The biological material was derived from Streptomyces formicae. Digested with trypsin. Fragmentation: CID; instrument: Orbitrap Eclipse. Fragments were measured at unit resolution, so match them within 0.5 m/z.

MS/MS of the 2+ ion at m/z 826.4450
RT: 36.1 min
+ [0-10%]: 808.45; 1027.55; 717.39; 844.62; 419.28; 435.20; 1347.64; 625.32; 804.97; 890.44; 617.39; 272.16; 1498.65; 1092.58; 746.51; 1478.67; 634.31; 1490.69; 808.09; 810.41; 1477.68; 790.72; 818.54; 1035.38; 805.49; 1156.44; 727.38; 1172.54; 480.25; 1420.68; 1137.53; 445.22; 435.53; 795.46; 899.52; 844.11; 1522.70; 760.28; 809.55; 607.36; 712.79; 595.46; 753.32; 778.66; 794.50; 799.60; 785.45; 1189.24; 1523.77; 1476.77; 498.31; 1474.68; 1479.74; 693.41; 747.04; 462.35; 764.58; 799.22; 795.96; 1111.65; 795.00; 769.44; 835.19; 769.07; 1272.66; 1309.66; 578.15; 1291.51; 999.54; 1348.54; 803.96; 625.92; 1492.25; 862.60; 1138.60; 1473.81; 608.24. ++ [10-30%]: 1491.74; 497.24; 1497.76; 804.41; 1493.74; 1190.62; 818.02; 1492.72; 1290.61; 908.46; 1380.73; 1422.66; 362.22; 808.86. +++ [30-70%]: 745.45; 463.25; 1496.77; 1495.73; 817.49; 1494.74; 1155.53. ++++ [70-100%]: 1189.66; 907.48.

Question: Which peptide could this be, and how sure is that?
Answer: [TMTpro]-GTPGQPGQQPGAPR 0.99

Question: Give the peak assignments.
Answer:
272.16 → y2
362.22 → b1
435.20 → a2
445.22 → b2-H2O
463.25 → b2
480.25 → y5-NH3
497.24 → y5
498.31 → y5 isotope
607.36 → y6-H2O
617.39 → b4
625.32 → y6
717.39 → a5
727.38 → b5-H2O
745.45 → b5
746.51 → b5 isotope
810.41 → y8
817.49 → precursor-H2O^2+
890.44 → y9-NH3
899.52 → b7
907.48 → y9
908.46 → y9 isotope
1027.55 → b8
1035.38 → y10
1092.58 → y11
1137.53 → b9-H2O
1155.53 → b9
1156.44 → b9 isotope
1172.54 → y12-NH3
1189.66 → y12
1190.62 → y12 isotope
1290.61 → y13
1291.51 → y13 isotope
1309.66 → b11
1380.73 → b12
1477.68 → b13

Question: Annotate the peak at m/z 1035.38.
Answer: The ion y10 accounts for m/z 1035.38: the last 10 residues (QPGQQPGAPR), charge 1+.